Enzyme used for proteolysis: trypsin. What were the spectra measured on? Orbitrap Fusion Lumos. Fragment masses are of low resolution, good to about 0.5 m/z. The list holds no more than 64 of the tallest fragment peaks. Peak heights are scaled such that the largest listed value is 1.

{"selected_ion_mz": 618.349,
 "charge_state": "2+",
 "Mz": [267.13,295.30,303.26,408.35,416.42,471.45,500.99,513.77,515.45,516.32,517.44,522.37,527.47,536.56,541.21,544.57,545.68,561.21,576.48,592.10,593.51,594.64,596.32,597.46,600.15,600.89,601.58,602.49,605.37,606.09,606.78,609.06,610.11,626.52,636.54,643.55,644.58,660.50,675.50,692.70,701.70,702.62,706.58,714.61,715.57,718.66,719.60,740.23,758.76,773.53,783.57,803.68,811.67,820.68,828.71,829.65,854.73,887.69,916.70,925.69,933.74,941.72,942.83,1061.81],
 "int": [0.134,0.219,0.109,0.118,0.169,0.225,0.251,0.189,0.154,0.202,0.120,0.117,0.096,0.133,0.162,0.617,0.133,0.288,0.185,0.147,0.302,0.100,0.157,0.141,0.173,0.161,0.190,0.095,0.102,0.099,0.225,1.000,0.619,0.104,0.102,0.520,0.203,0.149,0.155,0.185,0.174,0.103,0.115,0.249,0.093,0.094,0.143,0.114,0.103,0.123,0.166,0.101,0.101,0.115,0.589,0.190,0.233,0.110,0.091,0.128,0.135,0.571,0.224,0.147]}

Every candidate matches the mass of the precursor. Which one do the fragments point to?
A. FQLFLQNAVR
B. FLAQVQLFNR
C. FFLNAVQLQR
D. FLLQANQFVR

C, FFLNAVQLQR.

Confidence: 99%
Interpreted peaks:
mz,ion
295.30,b2
303.26,y2
408.35,b3
416.42,y3
471.45,y8^2
522.37,b4
527.47,y4-17
544.57,y4
545.68,y4 iso1
576.48,b5-17
593.51,b5
594.64,b5 iso1
609.06,p-18^2
626.52,y5-17
643.55,y5
644.58,y5 iso1
675.50,b6-17
714.61,y6
715.57,y6 iso1
820.68,b7
828.71,y7
829.65,y7 iso1
916.70,b8-17
933.74,b8
941.72,y8
942.83,y8 iso1
1061.81,b9